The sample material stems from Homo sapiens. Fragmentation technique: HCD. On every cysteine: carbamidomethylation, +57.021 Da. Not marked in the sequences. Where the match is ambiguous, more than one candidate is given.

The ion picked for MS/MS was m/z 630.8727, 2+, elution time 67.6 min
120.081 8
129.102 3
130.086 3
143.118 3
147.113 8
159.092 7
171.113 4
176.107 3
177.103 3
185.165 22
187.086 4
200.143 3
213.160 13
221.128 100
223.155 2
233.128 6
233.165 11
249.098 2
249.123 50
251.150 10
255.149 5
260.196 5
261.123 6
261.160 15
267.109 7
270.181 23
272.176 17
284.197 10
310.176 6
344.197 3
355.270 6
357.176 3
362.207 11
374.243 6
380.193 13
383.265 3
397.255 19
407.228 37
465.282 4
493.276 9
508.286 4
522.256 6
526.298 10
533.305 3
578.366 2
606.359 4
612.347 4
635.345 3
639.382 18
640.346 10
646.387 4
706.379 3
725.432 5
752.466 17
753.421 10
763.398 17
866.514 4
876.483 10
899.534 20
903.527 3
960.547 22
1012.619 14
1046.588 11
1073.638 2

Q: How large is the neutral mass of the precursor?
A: From (m/z − 1.00728) × 2 we get 1259.731 Da.

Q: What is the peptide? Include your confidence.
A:
* TFLFLLEHLK	secure, 99%

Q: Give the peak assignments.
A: {"imm(F)": 120.081, "y_1-18": 129.102, "y_1-17": 130.086, "y_1": 147.113, "a_2": 221.128, "internal HL-28": 223.155, "internal FL-28": 233.165, "internal EH-18": 249.098, "b_2": 249.123, "internal HL": 251.150, "y_2": 260.196, "internal FL": 261.160, "internal EH": 267.109, "b_3-18": 344.197, "b_3": 362.207, "internal LFL": 374.243, "internal LEH": 380.193, "y_3": 397.255, "internal LLEH": 493.276, "y_4-18": 508.286, "y_4": 526.298, "y_5": 639.382, "y_6": 752.466, "y_7": 899.534, "y_8": 1012.619}

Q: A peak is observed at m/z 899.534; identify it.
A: That peak, m/z 899.534, is y_7: the last 7 residues (FLLEHLK), charge 1+.